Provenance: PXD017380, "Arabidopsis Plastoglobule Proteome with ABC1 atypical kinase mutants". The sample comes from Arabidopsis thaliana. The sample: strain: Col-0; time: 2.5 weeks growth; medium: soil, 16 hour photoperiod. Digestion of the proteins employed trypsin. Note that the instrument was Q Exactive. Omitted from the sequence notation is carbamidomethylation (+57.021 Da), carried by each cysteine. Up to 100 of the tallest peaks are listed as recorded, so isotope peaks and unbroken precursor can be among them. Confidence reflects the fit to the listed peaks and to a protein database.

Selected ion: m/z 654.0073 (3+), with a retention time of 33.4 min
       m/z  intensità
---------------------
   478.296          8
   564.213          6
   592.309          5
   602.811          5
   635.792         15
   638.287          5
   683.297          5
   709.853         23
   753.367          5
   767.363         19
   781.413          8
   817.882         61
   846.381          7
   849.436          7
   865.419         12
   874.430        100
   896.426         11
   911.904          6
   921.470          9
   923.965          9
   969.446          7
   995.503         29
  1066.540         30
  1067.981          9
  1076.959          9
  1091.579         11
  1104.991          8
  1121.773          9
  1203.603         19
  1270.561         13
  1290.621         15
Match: IVLTDGASHAVDSSELAFK
Confidence in the match: high, 99%
Chemical formula: C86H138N22O30; Theoretical neutral mass: 1958.9949 Da; Precursor error: +2.6 ppm; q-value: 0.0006; Residues whose order the peaks leave open: G6-A7, S13-E15, L16-K19
Fragment annotation: y4 at 478.30, y14++ at 709.85, y15++ at 767.36, y7 at 781.41, y16++ at 817.88, y17-H2O++ at 865.42, y17++ at 874.43, y8 at 896.43, y18++ at 923.97, y9 at 995.50, y10 at 1066.54, y11 at 1203.60, y12 at 1290.62